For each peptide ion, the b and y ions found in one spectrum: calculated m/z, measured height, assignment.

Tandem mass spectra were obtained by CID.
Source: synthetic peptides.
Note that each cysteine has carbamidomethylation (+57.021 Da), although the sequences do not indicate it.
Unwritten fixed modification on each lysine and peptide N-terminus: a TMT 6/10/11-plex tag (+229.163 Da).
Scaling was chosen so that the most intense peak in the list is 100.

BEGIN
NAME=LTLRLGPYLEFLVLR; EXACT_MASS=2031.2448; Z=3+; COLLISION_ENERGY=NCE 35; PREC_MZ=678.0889
         m/z    intensity          ion
     288.203          2.2          y2+
     343.254         70.3          b1+
     357.247          9.9         b4++
     387.271          4.4          y3+
     413.789          2.2         b5++
     442.300          5.5         b6++
     444.302          6.6          b2+
     445.279          2.2         y7++
     490.826          5.5         b7++
     500.355          6.6          y4+
     526.811          1.1         y8++
     557.386          7.7          b3+
     572.358         13.2         b8++
     575.337         24.2         y9++
     603.848         62.6        y10++
     628.900         14.3         b9++
     647.424         39.6          y5+
     660.390         30.8        y11++
     693.421         50.5        b10++
     713.487          3.3          b4+
     738.440          2.2        y12++
     766.956         41.7        b11++
     776.466         22.0          y6+
     794.982          6.6        y13++
     823.498        100.0        b12++
     826.571          2.2          b5+
     845.506         26.4        y14++
     873.032         79.1        b13++
     883.593          2.2          b6+
     889.551         15.4          y7+
     929.574         25.3        b14++
     980.645          2.2          b7+
    1052.614          5.5          y8+
    1149.667          6.6          y9+
    1206.688          6.6         y10+
    1319.772          5.5         y11+
    1385.835          1.1         b10+
END

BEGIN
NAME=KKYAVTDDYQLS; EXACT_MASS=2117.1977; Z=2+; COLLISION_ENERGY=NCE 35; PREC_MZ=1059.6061
         m/z    intensity          ion
     587.428          5.0          b1+
     625.283          5.0          y5+
     689.955         11.0         b6++
     747.468         43.0         b7++
     766.396          1.0        y11++
     804.982        100.0         b8++
     841.357          1.0          y7+
     886.513         22.0         b9++
     944.686          4.0          b2+
     950.543         53.0        b10++
    1007.085         50.0        b11++
    1011.463          2.0          y9+
    1107.749          3.0          b3+
    1178.786          3.0          b4+
    1277.855          4.0          b5+
    1378.903          1.0          b6+
    1493.929          2.0          b7+
    1531.784          1.0         y11+
    1608.956          1.0          b8+
    1772.020          1.0          b9+
END

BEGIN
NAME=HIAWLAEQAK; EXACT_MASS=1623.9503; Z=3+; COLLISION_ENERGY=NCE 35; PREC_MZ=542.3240
         m/z    intensity          ion
     240.660          2.0         b2++
     288.189          6.0         y3++
     352.711          4.0         y4++
     369.218         10.0         b4++
     376.276         60.0          y1+
     388.229          7.0         y5++
     425.760         25.0         b5++
     444.771          4.0         y6++
     447.313         50.0          y2+
     461.279         40.0         b6++
     525.800         42.0         b7++
     551.350          2.0          b3+
     575.371         24.0          y3+
     589.830        100.0         b8++
     625.348         68.0         b9++
     704.414         12.0          y4+
     737.430          5.0          b4+
     775.451          6.0          y5+
     850.514          8.0          b5+
     921.551          8.0          b6+
    1050.593          3.0          b7+
END

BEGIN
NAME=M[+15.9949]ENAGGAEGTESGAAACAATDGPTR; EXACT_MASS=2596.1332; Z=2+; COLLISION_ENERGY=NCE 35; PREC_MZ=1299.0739
         m/z    intensity          ion
     430.241        100.0          y4+
     506.248          2.0          b2+
     545.268          4.0          y5+
     620.291          3.0          b3+
     646.315          7.0          y6+
     691.328          4.0          b4+
     717.353          6.0          y7+
     748.350          3.0          b5+
     788.390          9.0          y8+
     805.371          2.0          b6+
     876.408          5.0          b7+
     948.420         14.0          y9+
    1005.451         15.0          b8+
    1019.457         16.0         y10+
    1046.453          1.0        y23++
    1062.472          2.0          b9+
    1090.495         14.0         y11+
    1161.532          7.0         y12+
    1163.520          5.0         b10+
    1218.553         16.0         y13+
    1305.585         12.0         y14+
    1379.595          4.0         b12+
    1434.628          7.0         y15+
    1436.616          3.0         b13+
    1507.653          5.0         b14+
    1535.675          4.0         y16+
    1578.690          8.0         b15+
    1592.697         35.0         y17+
    1649.727          6.0         b16+
    1721.740          9.0         y18+
    1792.777          5.0         y19+
    1809.758          3.0         b17+
    1849.798          5.0         y20+
    1880.795          3.0         b18+
    1906.820         15.0         y21+
    1951.832          4.0         b19+
    1977.857          5.0         y22+
END

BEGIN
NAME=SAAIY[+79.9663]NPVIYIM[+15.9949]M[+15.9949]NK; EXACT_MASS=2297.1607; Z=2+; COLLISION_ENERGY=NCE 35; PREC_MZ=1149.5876
         m/z    intensity          ion
     376.276         10.0          y1+
     388.239         19.0          b2+
     459.276         36.0          b3+
     490.319          9.0          y2+
     572.361         41.0          b4+
     587.314          1.0         y7++
     636.848          1.0         y8++
     637.354          9.0          y3+
     685.375          2.0         y9++
     784.389         21.0          y4+
     815.390         36.0          b5+
     863.911          2.0        y11++
     897.474         20.0          y5+
     920.453          4.0        y12++
     929.433        100.0          b6+
     955.972          2.0        y13++
     991.490          3.0        y14++
    1026.486         11.0          b7+
    1060.537         82.0          y6+
    1125.554         56.0          b8+
    1173.621         32.0          y7+
    1238.638         99.0          b9+
    1272.689          2.0          y8+
    1369.742         49.0          y9+
    1401.702         31.0         b10+
    1483.785         17.0         y10+
    1514.786         31.0         b11+
    1661.821          5.0         b12+
    1726.815         16.0         y11+
    1808.857          3.0         b13+
    1839.899          7.0         y12+
    1910.936          8.0         y13+
    1922.900          5.0         b14+
    1981.973          2.0         y14+
END